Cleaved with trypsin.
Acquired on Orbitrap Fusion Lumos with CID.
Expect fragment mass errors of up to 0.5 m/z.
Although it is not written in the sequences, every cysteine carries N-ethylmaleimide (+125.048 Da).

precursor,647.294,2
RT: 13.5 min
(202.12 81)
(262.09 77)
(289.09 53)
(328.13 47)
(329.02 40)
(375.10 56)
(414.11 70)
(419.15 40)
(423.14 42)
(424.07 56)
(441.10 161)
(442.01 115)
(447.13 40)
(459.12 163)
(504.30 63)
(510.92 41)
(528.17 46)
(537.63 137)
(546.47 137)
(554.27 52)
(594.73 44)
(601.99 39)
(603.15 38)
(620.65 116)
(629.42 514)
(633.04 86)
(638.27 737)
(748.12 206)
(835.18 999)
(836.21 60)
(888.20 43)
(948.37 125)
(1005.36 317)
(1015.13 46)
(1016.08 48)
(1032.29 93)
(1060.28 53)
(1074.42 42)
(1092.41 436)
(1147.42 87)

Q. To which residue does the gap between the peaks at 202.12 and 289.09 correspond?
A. gap=86.97; residue=serine (S); residue mass=87.03

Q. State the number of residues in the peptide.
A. 12 amino acid residues.

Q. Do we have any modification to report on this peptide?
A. No modifications to list.

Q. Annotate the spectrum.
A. 262.09: y2; 375.10: y3; 504.30: y4; 633.04: y5; 748.12: y6; 835.18: y7; 948.37: y8; 1005.36: y9; 1092.41: y10; 202.12: b2; 289.09: b3; 459.12: b5; 1032.29: b10; 1147.42: b11; 1074.42: y10-H2O; 537.63: y10-H2O++; 594.73: y11-H2O++; 328.13: b4-H2O; 441.10: b5-H2O; 528.17: b6-H2O; 546.47: y10++ or b6; 638.27: prec-H2O++; 836.21: y7 13C

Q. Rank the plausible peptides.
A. SNSGLSDEEIDK (99%)

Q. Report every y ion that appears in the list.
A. y2, y3, y4, y5, y6, y7, y8, y9 and y10.

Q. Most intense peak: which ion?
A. m/z 835.18 corresponds to y7, i.e. the last 7 residues (SDEEIDK), charge 1+.